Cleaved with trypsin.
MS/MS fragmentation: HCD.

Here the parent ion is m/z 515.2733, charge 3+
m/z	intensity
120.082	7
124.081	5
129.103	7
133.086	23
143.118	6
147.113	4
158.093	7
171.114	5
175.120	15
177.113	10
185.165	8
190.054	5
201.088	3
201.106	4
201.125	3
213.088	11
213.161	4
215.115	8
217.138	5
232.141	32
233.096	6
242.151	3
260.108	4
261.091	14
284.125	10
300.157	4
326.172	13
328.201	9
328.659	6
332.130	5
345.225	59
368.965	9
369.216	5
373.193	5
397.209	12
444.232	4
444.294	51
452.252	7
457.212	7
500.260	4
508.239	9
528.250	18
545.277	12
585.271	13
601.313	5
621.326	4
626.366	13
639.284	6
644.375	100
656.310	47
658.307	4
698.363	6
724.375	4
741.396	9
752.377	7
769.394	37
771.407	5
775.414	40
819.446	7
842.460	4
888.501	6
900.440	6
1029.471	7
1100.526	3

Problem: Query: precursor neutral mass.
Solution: The value is 1542.798 Da, the product of (m/z − 1.00728) and 3.

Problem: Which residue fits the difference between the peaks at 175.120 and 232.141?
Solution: Gap of 57.021 observed, consistent with residue mass 57.021 for glycine (G).

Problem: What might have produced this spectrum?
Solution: APDLMQIMEAVLGR, 99%

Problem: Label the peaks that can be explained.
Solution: y1 175.120, y2 232.141, y3 345.225, y4 444.294, y6 644.375, y7 775.414, y8 888.501, b3 284.125, b4 397.209, b5 528.250, b6 656.310, b7 769.394, b8 900.440, b9 1029.471, y1-NH3 158.093, y2-NH3 215.115, y3-NH3 328.201, y6-H2O 626.366, b6-NH3 639.284, a4 369.216, a7 741.396, internal AV-CO 143.118, internal AV 171.114, internal VL-CO 185.165, internal EA 201.088, internal PD 213.088, internal VL 213.161, internal ME-CO 233.096, internal QI 242.151, internal MQ 260.108, internal ME 261.091, internal EAV 300.157, internal PDL 326.172, internal MEA 332.130, internal LMQ 373.193, internal PDLM 457.212, internal PDLMQ 585.271

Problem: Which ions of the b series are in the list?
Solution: b3, b4, b5, b6, b7, b8 and b9.